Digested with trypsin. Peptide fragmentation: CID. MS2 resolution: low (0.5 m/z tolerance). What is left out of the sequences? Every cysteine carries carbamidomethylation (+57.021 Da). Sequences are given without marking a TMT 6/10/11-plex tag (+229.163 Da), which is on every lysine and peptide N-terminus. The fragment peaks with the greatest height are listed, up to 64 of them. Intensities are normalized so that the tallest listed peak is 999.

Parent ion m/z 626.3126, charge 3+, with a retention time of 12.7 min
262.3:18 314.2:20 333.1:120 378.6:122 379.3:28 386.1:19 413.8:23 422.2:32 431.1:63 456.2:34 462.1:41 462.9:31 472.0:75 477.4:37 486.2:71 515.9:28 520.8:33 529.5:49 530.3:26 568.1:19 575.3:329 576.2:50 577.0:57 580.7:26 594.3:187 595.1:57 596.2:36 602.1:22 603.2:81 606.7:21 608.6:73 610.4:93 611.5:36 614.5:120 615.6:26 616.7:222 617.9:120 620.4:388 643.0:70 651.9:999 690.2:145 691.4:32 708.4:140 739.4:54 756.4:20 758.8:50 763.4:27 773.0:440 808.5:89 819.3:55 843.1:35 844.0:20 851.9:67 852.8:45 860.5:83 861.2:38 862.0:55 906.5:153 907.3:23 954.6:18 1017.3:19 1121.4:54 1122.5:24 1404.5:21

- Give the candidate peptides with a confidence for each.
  {"RSPGESQSEDIEASR": "99%"}

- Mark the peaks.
  333.1 [y3], 378.6 [b5²⁺], 422.2 [b6²⁺], 456.2 [b2-NH3], 462.1 [y4], 486.2 [b7²⁺], 575.3 [y5], 576.2 [y5 13C], 594.3 [b9²⁺], 610.4 [b4-NH3], 611.5 [b4-NH3 13C], 616.7 [y11-H2O²⁺], 620.4 [p-H2O³⁺], 651.9 [b10²⁺], 690.2 [y6], 691.4 [y6 13C], 708.4 [b11²⁺], 739.4 [b5-NH3], 756.4 [b5], 773.0 [b12²⁺], 808.5 [b13²⁺], 819.3 [y7], 851.9 [b14²⁺], 906.5 [y8], 907.3 [y8 13C], 1121.4 [y10], 1122.5 [y10 13C], 1404.5 [y13]